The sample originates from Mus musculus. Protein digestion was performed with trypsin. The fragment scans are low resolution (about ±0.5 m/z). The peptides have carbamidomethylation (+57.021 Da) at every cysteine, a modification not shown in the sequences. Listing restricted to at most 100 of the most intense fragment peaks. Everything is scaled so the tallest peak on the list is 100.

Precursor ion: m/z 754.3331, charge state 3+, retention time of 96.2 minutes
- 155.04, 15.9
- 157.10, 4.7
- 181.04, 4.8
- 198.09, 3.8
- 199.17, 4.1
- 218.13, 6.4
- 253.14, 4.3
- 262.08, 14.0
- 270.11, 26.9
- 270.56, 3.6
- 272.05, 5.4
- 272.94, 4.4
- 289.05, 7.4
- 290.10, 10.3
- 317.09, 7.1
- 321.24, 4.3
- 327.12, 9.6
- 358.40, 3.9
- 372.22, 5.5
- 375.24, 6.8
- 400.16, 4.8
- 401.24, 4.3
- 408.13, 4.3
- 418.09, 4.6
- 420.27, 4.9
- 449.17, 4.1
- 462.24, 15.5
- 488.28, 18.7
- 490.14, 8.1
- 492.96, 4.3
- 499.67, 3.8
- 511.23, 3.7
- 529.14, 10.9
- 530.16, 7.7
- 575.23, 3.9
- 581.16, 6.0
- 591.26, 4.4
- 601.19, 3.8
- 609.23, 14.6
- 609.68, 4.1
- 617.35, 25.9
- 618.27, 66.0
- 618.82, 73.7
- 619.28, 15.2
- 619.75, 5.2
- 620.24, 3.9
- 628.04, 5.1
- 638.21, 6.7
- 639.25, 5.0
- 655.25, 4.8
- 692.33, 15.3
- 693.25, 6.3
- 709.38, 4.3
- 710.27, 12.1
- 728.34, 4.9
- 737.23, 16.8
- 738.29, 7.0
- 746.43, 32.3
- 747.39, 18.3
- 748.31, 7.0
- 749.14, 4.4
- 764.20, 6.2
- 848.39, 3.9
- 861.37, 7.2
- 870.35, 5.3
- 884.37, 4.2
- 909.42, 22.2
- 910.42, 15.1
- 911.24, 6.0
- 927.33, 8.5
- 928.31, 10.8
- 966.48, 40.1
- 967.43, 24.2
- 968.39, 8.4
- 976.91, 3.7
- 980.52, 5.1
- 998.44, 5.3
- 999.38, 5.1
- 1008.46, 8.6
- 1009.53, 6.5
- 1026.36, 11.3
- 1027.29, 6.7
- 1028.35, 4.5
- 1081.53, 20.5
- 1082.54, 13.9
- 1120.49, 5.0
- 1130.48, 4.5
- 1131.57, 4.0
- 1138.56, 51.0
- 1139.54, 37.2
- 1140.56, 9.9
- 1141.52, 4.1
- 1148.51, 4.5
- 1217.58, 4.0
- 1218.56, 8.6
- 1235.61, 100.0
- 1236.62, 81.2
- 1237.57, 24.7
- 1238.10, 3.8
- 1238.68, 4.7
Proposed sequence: ECKEYCGVPGDGYEELIRS (very high, 99%)
Elemental formula: C95H145N25O35S2 | Mass error: -0.1 ppm | Cleavages seen: 14 of 18 | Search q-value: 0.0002 | Precursor neutral mass: 2259.977 Da | Residues whose order the peaks leave open: E1-C2, E4-Y5, I17-S19
Fragment annotation: 262.08 (y2 or a2), 272.05 (b2-H2O), 290.10 (b2), 375.24 (y3), 400.16 (b3-H2O), 418.09 (b3), 488.28 (y4), 529.14 (b4-H2O), 617.35 (y5), 618.27 (y11++), 692.33 (b5-H2O), 710.27 (b5), 746.43 (y6), 747.39 (y6 isotope), 870.35 (b6), 909.42 (y7), 910.42 (y7 isotope), 927.33 (b7), 966.48 (y8), 967.43 (y8 isotope), 1008.46 (b8-H2O), 1009.53 (b8-H2O isotope), 1026.36 (b8), 1027.29 (b8 isotope), 1081.53 (y9), 1082.54 (y9 isotope), 1138.56 (y10), 1139.54 (y10 isotope), 1217.58 (y11-H2O), 1218.56 (y11-NH3), 1235.61 (y11), 1236.62 (y11 isotope)